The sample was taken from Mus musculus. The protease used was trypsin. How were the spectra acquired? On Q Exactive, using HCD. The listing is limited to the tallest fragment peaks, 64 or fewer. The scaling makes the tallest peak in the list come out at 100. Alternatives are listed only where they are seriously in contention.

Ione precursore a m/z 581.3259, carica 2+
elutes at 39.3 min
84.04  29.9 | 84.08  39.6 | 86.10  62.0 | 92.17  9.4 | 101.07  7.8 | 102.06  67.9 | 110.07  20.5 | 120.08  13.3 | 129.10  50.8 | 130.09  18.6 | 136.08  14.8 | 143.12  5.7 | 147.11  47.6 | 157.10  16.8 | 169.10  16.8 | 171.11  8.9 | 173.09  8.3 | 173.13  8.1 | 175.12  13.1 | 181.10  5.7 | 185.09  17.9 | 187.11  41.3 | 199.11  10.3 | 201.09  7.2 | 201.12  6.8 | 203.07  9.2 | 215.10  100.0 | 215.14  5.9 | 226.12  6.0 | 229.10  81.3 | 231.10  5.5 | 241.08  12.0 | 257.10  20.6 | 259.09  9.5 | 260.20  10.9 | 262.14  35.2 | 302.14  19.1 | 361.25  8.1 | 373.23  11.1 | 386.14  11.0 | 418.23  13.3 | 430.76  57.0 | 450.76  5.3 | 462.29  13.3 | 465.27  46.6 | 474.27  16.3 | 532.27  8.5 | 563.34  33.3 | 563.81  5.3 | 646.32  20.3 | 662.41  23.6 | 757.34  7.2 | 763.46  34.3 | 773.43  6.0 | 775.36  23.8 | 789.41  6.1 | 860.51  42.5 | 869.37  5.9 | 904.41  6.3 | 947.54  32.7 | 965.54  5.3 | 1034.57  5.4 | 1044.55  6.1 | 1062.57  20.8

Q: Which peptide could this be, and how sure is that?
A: {"VDSPTVTTTLK": "near certain"}

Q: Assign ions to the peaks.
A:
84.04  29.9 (unknown) | 84.08  39.6 (immonium K-NH3) | 86.10  62.0 (immonium L/I) | 92.17  9.4 (unknown) | 101.07  7.8 (unknown) | 102.06  67.9 (unknown) | 110.07  20.5 (unknown) | 120.08  13.3 (unknown) | 129.10  50.8 (y1-H2O) | 130.09  18.6 (y1-NH3) | 136.08  14.8 (unknown) | 143.12  5.7 (unknown) | 147.11  47.6 (y1) | 157.10  16.8 (SP-CO internal) | 169.10  16.8 (unknown) | 171.11  8.9 (PT-CO internal) | 173.09  8.3 (unknown) | 173.13  8.1 (TV-CO internal) | 175.12  13.1 (unknown) | 181.10  5.7 (PT-H2O internal) | 185.09  17.9 (SP internal) | 187.11  41.3 (a2) | 199.11  10.3 (PT internal) | 201.09  7.2 (unknown) | 201.12  6.8 (TV internal) | 203.07  9.2 (DS internal) | 215.10  100.0 (b2) | 215.14  5.9 (TL internal) | 226.12  6.0 (unknown) | 229.10  81.3 (unknown) | 231.10  5.5 (unknown) | 241.08  12.0 (unknown) | 257.10  20.6 (unknown) | 259.09  9.5 (unknown) | 260.20  10.9 (y2) | 262.14  35.2 (unknown) | 302.14  19.1 (b3) | 361.25  8.1 (y3) | 373.23  11.1 (y7-H2O++) | 386.14  11.0 (unknown) | 418.23  13.3 (unknown) | 430.76  57.0 (y8++) | 450.76  5.3 (unknown) | 462.29  13.3 (y4) | 465.27  46.6 (y9-H2O++) | 474.27  16.3 (y9++) | 532.27  8.5 (unknown) | 563.34  33.3 (y5) | 563.81  5.3 (unknown) | 646.32  20.3 (unknown) | 662.41  23.6 (y6) | 757.34  7.2 (unknown) | 763.46  34.3 (y7) | 773.43  6.0 (unknown) | 775.36  23.8 (unknown) | 789.41  6.1 (unknown) | 860.51  42.5 (y8) | 869.37  5.9 (unknown) | 904.41  6.3 (unknown) | 947.54  32.7 (y9) | 965.54  5.3 (unknown) | 1034.57  5.4 (unknown) | 1044.55  6.1 (y10-H2O) | 1062.57  20.8 (y10)

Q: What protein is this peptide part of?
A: Kinesin light chain 1 (Klc1, O88447), residues 457 to 467.

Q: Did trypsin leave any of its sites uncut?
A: It has none.

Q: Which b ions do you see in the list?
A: b2 and b3.

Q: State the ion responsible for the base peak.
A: Peak m/z 215.10 -> b2: the first 2 residues (VD), charge 1+.